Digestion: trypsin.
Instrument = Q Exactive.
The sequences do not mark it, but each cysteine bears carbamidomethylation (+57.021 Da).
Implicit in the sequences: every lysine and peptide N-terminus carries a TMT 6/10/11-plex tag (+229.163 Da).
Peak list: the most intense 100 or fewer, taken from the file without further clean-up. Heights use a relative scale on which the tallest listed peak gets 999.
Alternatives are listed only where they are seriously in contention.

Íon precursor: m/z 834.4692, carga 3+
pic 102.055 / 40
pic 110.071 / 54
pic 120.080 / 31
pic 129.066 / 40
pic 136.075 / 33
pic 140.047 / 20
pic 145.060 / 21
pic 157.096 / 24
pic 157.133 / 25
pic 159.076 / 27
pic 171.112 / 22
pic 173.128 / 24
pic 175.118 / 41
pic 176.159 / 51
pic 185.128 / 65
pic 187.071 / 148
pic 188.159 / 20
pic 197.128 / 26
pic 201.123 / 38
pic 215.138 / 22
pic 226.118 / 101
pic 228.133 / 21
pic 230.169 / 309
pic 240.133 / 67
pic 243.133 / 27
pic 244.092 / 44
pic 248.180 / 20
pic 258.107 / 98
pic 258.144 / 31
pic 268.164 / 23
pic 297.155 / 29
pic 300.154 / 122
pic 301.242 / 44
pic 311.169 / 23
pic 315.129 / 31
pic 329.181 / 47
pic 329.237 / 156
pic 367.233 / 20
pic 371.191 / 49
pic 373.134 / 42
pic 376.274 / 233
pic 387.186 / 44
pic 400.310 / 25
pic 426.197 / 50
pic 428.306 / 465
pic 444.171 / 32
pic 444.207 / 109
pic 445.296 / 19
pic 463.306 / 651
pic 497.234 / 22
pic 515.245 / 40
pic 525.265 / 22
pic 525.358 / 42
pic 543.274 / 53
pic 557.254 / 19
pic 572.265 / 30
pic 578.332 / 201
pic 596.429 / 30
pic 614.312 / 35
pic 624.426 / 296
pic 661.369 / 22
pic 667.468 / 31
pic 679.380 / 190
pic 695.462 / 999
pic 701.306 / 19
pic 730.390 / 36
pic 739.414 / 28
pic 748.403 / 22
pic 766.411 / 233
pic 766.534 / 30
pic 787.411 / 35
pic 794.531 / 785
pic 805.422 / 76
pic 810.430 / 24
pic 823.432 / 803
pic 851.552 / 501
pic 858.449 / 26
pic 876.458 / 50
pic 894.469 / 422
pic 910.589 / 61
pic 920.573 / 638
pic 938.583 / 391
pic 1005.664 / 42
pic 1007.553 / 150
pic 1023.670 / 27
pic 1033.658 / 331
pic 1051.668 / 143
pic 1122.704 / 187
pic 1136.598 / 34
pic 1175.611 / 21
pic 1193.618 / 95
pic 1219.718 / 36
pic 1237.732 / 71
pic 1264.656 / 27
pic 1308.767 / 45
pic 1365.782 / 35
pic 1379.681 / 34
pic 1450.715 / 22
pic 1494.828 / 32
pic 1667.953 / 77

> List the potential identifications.
VVPVAVGSLADAGELAGSTDSK, 0.99

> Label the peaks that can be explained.
y1+ +K = 376.27; y2+ +S = 463.31; y3+ +D = 578.33; y4+ +T = 679.38; y5+ +S = 766.41; y6+ +G = 823.43; y7+ +A = 894.47; y8+ +L = 1007.55; y9+ +E = 1136.60; y10+ +G = 1193.62; y11+ +A = 1264.66; y12+ +D = 1379.68; y13+ +A = 1450.72; b1+ +V = 329.24; b2+ +V = 428.31; b3+ +P = 525.36; b4+ +V = 624.43; b5+ +A = 695.46; b6+ +V = 794.53; b7+ +G = 851.55; b8+ +S = 938.58; b9+ +L = 1051.67; b10+ +A = 1122.70; b11+ +D = 1237.73; b12+ +A = 1308.77; b13+ +G = 1365.78; b14+ +E = 1494.83; y2-H2O+ = 445.30; y4-H2O+ = 661.37; y5-H2O+ = 748.40; y6-H2O+ = 805.42; y7-H2O+ = 876.46; y10-H2O+ = 1175.61; b8-H2O+ = 920.57; b9-H2O+ = 1033.66; b11-H2O+ = 1219.72; a1+ = 301.24; a2+ = 400.31; a4+ = 596.43; a5+ = 667.47; a6+ = 766.53; a8+ = 910.59; a9+ = 1023.67; int AG = 129.07; int GS = 145.06; int VG = 157.10; int LA-CO = 157.13; int AD-CO = 159.08; int VA = 171.11; int SL-CO = 173.13; int LA = 185.13; int AD = 187.07; int VP = 197.13; int SL = 201.12; int EL-CO = 215.14; int AVG = 228.13; int GSL-H2O = 240.13; int EL = 243.13; int DAG = 244.09; int ADA = 258.11; int GSL = 258.14; int PVA = 268.16; int LAD = 300.15; int ADAG = 315.13; int GSLA = 329.18; int VPVA = 367.23; int LADA = 371.19; int DAGE = 373.13; int SLAD = 387.19; Imm-E = 102.06; tag ion = 230.17

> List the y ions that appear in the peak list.
y1, y2, y3, y4, y5, y6, y7, y8, y9, y10, y11, y12 and y13.

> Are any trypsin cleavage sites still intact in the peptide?
Missed cleavages: none.

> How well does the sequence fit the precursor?
The mass error is +2.7 ppm, as the calculated m/z is 834.4670.